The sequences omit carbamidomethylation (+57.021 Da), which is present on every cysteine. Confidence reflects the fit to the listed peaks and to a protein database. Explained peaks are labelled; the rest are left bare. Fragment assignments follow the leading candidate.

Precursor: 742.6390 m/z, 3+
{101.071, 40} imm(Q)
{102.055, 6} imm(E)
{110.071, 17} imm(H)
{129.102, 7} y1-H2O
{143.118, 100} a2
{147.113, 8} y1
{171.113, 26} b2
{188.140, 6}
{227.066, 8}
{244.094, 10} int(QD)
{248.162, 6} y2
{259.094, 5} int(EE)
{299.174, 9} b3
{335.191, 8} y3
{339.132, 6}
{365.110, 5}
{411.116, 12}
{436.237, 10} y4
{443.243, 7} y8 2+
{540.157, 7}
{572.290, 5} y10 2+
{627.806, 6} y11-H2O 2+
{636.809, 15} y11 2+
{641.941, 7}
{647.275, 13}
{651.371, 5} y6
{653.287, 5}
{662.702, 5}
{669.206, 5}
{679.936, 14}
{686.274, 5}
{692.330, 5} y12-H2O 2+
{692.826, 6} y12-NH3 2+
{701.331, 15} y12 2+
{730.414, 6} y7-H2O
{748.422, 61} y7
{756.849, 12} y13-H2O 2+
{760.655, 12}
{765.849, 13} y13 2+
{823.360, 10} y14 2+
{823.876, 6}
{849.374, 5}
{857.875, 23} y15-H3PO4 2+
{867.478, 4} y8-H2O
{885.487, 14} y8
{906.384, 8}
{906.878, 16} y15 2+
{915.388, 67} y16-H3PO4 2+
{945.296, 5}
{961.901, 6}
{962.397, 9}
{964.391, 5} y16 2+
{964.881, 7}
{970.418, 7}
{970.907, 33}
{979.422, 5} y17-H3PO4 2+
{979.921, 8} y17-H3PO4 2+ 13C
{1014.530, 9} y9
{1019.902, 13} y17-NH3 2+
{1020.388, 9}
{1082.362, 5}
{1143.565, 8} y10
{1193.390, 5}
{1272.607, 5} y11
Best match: GLQDS(ph)DEEEEEHPSKTSTK 99%
PTMs: phosphorylation on S5
Calculated mass: 2224.9009 Da
Error: -2.6 ppm
Intensity explained: 74%
Protein: Nuclear pore complex protein Nup98-Nup96 (NUP98, P52948)
Residues: 884-902
Species: Homo sapiens
Cleavage: one end was not made by the enzyme
Order taken from the database: G1-L2, S14-K15

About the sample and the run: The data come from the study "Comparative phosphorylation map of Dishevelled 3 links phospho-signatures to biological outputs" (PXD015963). Source organism: Homo sapiens. Experimental condition: strain: HEK293T; material: cells, anti-FLAG immunoprecipitate (DVL3 gel band); genotype: FLAG-DVL3 overexpression; treatment: PKCδ co-expression; extract: TiO2 phosphopeptide enrichment. Proteins were proteolysed with trypsin. Mass spectrometer LTQ Orbitrap Elite, fragmentation HCD.